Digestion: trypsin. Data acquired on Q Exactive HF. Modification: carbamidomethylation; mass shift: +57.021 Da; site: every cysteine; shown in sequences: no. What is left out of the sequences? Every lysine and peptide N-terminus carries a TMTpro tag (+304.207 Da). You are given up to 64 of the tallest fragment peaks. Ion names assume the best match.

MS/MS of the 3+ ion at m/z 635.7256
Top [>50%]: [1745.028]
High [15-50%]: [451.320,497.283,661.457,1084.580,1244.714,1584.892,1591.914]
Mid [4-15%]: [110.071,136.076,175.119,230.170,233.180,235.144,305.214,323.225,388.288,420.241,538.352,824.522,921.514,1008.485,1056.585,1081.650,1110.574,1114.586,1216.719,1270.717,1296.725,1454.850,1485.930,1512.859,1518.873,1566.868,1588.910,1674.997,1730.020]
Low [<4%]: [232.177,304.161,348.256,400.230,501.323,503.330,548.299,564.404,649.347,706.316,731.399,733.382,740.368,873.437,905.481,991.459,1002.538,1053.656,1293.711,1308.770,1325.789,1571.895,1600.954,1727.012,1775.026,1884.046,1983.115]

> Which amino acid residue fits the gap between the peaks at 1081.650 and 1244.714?
The residue matching the gap of 163.064 is tyrosine (Y), residue mass 163.063.

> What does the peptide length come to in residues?
It contains 8 residues.

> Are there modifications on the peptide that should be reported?
No, none to report.

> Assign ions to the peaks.
661.457 [y3], 451.320 [y1], 1244.714 [b5], 305.214 [intact tag], 1081.650 [b4], 824.522 [y4], 420.241 [b1], 136.076 [immonium Y], 1216.719 [a5], 1454.850 [b7], 1485.930 [y7], 548.299 [b2], 649.347 [b3], 564.404 [y2], 1053.656 [a4]

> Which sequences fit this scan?
DQTKYPIK (99%)